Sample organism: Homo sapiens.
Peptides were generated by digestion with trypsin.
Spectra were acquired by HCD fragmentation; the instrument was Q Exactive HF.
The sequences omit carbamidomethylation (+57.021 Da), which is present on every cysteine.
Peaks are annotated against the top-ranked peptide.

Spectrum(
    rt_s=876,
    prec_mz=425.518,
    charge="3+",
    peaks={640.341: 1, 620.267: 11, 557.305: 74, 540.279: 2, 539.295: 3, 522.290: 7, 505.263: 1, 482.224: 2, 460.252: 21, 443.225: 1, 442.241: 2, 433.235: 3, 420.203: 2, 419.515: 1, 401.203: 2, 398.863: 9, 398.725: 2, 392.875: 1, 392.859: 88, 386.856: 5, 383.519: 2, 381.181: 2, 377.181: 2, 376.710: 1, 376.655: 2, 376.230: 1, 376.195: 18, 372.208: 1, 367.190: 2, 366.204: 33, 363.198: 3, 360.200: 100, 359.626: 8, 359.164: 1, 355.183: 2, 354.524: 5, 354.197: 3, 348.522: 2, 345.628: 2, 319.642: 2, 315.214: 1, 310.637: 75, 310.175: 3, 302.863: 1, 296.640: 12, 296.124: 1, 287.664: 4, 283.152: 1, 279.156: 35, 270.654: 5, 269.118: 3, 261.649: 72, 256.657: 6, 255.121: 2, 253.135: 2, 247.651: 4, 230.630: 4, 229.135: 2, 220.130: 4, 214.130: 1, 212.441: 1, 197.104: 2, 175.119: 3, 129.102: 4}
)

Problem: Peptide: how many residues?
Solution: A total of 10 residues.

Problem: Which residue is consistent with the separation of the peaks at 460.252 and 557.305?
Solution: That is a gap of 97.053, so it matches proline (P) (residue mass 97.053).

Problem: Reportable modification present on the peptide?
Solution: Yes: phosphorylation on S3 and phosphorylation on T5.

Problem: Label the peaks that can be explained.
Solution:
mz,ion
175.119,y1 +R
363.198,y3 +TS
460.252,y4 +P
230.630,y4^2
557.305,y5 +P
279.156,y5^2
214.130,b2 +GR
269.118,b4^2 +S[Phospho]R
359.626,b5^2 +T[Phospho]
442.241,y4-H2O
443.225,y4-NH3
539.295,y5-H2O
540.279,y5-NH3
640.341,y6-H3PO4
398.725,y7-H3PO4^2
482.224,y8-H3PO4^2
197.104,b2-NH3
283.152,b3-H3PO4
220.130,b4-H3PO4^2
620.267,b5-H3PO4
310.637,b5-H3PO4^2
359.164,b6-H3PO4^2
392.859,precursor-H3PO4^3
419.515,precursor-H2O^3

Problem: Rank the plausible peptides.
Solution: GRS[Phospho]RT[Phospho]PPTSR
Confidence: 99%

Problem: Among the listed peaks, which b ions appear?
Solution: b2, b4 and b5.

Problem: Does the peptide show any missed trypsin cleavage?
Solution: The number of missed sites is 2: after R2 and R4.